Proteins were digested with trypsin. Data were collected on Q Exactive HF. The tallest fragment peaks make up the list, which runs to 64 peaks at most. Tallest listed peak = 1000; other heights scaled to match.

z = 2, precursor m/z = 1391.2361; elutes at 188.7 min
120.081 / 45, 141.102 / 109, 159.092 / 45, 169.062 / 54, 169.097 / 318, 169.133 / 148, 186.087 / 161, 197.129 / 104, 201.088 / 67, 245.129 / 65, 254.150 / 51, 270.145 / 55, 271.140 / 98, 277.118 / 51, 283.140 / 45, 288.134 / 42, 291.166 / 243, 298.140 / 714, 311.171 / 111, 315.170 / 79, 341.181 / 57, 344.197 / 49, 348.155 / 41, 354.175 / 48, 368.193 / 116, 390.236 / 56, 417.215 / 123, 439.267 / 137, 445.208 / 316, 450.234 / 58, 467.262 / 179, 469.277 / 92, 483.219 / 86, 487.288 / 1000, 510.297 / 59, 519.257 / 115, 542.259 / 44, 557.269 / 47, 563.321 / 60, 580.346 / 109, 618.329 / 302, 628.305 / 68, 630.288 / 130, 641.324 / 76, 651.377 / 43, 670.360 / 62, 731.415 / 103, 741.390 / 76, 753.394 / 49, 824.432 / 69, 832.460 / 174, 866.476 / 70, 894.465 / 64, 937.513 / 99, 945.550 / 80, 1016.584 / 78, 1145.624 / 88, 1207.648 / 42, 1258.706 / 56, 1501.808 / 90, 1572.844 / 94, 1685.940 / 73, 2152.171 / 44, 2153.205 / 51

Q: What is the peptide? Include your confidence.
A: GQPAEFPVNGVIAGWIEALTLMPVGSK (very high, 99%)

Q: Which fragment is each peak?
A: y3 +GSK (291.166), y4 +V (390.236), y5 +P (487.288), y6 +M (618.329), y7 +L (731.415), y8 +T (832.460), y9 +L (945.550), y10 +A (1016.584), y11 +E (1145.624), y12 +I (1258.706), y14 +GW (1501.808), y15 +A (1572.844), y16 +I (1685.940), y21 (2152.171), b2 +GQ (186.087), b3 +P (283.140), b4 +A (354.175), b5 +E (483.219), b6 +F (630.288), y5-H2O (469.277), b2-NH3 (169.062), int(PA-CO) (141.102), int(PA) (169.097), int(PV-CO) (169.133), int(PV) (197.129), int(AE) (201.088), int(FP) (245.129), int(PVG) (254.150), int(VNG) (271.140), int(EF) (277.118), int(PAE) (298.140), int(PVN) (311.171), int(PVGS) (341.181), int(FPV) (344.197), int(AEF) (348.155), int(PVNG) (368.193), int(PAEF) (445.208), int(PVNGV) (467.262), int(PAEFP) (542.259), int(PVNGVI) (580.346), imm F (120.081), imm W (159.092)

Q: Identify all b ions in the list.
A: b2, b3, b4, b5 and b6.

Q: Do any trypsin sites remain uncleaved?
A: No site was missed.

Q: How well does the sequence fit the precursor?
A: Compared with the calculated m/z (1391.2358), the error amounts to +0.2 ppm.